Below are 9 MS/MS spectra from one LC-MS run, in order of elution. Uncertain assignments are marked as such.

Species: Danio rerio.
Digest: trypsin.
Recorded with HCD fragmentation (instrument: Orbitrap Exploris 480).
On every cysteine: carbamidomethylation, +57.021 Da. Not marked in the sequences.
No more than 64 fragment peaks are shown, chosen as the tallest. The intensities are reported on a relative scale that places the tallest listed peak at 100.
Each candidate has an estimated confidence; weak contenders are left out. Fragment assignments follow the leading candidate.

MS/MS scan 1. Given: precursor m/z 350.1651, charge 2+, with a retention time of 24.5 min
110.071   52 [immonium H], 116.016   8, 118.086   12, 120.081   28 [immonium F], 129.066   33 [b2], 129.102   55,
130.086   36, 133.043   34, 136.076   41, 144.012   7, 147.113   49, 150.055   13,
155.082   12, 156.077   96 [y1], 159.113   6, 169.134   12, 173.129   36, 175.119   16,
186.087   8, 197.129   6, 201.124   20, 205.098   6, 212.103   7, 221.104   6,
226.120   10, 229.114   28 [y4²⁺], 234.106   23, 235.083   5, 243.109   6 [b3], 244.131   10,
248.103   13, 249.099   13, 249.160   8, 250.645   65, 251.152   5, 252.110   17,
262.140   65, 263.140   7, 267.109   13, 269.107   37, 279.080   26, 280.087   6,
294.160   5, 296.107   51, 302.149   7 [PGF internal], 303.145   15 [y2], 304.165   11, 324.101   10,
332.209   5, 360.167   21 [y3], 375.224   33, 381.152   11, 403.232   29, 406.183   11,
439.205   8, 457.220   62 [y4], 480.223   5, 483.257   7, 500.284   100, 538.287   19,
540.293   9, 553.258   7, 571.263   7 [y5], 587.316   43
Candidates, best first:
#1 GANPGFH	very likely, 95%

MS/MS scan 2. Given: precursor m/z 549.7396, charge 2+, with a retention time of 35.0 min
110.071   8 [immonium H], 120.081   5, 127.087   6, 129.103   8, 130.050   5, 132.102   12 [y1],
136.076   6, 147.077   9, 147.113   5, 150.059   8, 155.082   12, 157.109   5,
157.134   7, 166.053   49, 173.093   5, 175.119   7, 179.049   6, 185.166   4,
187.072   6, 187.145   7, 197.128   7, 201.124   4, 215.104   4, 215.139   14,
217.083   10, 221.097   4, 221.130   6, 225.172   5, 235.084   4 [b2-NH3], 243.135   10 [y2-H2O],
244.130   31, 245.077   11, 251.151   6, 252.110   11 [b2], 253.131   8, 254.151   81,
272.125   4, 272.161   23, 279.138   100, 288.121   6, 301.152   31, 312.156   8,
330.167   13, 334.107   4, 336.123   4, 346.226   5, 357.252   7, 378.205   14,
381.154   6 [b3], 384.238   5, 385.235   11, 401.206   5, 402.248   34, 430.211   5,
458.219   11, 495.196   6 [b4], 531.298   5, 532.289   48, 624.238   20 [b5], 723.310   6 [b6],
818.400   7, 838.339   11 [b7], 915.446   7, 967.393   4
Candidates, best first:
#1 NHENEVDEL	very likely, 90%

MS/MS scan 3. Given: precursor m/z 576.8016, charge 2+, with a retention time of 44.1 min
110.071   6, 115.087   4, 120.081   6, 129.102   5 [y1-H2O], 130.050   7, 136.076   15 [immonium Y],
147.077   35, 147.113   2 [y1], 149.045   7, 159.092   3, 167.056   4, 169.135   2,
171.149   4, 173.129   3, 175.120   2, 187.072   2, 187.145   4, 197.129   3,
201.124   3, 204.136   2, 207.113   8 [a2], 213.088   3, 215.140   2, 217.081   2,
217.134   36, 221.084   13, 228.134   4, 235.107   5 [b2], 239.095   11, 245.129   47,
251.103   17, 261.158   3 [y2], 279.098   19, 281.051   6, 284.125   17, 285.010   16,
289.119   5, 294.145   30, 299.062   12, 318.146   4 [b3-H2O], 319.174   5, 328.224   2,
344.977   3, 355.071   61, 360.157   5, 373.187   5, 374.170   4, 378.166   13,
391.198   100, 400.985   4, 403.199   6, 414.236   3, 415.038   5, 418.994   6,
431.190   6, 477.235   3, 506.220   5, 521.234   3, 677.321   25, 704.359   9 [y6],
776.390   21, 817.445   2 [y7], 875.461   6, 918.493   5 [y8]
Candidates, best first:
#1 YATISDLQNK	toss-up, 60%
#2 something unlisted	toss-up, 40%

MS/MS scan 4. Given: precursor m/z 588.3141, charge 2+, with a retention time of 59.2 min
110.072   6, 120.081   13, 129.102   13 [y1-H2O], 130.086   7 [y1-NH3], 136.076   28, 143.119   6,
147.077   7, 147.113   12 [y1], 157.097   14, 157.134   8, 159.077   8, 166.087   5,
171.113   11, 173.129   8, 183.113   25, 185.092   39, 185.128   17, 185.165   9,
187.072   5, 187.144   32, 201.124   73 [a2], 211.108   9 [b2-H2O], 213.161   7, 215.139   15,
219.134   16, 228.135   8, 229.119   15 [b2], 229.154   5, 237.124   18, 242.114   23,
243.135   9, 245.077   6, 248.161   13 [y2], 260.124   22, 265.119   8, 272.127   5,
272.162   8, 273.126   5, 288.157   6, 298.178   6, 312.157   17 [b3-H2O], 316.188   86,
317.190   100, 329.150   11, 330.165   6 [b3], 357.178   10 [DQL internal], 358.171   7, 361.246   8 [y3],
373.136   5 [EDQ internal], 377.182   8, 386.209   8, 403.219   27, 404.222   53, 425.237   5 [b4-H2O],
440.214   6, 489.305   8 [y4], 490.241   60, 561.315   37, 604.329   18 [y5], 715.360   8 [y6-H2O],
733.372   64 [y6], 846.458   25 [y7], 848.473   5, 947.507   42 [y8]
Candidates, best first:
#1 EVTLEDQLTK	near certain, 99%

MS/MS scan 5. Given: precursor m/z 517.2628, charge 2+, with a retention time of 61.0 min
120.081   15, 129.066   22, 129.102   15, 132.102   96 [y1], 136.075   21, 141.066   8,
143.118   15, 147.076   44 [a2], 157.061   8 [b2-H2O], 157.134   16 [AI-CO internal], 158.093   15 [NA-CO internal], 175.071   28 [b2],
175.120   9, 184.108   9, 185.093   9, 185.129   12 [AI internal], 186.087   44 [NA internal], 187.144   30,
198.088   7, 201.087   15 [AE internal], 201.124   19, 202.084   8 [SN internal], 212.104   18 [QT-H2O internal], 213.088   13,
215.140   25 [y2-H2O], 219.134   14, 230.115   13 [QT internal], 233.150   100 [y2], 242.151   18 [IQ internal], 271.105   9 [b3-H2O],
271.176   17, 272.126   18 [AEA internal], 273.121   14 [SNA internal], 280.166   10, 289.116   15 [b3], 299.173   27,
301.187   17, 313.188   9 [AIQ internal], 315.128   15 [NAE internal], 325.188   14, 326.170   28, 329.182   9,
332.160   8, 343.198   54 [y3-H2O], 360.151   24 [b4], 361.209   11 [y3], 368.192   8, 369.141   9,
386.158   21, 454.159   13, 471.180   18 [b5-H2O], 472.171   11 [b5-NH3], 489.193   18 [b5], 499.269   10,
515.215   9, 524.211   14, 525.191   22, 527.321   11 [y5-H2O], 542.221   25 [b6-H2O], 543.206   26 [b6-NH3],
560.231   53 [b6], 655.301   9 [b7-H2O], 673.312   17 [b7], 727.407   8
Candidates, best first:
#1 SSNAEAIQTI	near certain, 99%

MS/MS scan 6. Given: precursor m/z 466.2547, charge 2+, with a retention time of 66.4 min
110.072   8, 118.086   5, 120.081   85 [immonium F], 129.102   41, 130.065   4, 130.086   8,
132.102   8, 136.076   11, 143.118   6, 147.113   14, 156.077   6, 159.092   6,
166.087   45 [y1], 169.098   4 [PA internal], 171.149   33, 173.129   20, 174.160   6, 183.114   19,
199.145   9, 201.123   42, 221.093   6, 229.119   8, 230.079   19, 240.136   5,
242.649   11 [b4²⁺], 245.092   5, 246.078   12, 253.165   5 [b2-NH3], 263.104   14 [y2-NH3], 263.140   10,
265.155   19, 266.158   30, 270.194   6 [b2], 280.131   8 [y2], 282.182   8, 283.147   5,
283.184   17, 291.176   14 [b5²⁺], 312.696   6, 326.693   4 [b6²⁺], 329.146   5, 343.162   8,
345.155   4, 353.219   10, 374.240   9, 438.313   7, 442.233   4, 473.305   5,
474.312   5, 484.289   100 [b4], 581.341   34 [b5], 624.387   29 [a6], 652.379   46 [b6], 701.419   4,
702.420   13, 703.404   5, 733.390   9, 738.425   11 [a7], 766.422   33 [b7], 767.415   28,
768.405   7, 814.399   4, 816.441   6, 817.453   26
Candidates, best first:
#1 LRVDPANF	very likely, 95%

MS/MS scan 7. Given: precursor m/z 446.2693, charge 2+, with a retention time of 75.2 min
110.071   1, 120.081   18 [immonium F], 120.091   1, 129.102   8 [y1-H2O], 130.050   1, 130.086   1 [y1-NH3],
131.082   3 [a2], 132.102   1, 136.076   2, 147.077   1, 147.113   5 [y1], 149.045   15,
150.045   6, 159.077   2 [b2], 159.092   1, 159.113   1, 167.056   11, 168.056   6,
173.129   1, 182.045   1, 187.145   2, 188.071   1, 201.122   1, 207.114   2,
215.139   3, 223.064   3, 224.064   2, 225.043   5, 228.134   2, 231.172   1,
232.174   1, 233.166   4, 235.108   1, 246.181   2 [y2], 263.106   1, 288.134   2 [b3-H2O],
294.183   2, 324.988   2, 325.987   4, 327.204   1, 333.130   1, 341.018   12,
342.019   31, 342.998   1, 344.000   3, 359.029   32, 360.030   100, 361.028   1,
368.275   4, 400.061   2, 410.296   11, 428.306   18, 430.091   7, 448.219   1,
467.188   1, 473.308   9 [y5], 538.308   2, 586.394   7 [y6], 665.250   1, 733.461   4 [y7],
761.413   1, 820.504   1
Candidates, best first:
#1 ASFIGGLVK	very likely, 90%

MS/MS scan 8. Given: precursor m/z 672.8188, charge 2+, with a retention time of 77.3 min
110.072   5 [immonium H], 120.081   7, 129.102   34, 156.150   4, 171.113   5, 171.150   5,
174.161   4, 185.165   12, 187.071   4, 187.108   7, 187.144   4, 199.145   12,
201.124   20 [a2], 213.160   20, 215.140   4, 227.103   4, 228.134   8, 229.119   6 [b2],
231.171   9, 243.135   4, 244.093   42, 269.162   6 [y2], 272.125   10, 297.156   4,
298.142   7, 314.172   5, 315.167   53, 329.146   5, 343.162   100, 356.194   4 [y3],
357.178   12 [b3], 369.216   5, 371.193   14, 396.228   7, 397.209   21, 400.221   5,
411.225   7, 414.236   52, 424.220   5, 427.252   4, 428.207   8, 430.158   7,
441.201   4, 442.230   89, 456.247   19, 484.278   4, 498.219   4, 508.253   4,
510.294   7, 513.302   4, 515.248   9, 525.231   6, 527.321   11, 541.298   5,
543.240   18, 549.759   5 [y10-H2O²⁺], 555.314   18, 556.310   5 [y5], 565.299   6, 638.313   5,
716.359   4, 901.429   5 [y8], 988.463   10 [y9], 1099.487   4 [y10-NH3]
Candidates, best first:
#1 DLQSSEELSSHL	likely, 80%
#2 something unlisted	long shot, 20%

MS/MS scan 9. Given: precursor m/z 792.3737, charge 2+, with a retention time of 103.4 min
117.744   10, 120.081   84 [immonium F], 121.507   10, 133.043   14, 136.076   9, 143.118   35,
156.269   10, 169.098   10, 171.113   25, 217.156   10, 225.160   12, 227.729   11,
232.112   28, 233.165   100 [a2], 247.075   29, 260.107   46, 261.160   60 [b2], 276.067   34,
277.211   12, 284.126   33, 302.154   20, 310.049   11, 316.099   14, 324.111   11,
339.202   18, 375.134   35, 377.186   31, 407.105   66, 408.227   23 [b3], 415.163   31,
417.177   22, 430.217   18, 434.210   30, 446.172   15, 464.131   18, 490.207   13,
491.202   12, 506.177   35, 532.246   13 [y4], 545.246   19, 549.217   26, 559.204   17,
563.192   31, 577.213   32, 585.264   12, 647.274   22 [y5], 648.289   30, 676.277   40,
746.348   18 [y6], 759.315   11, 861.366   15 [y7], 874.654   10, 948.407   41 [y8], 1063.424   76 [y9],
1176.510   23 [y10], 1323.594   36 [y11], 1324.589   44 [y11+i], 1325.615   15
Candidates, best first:
#1 FIFIDSDVDDNQR	near certain, 99%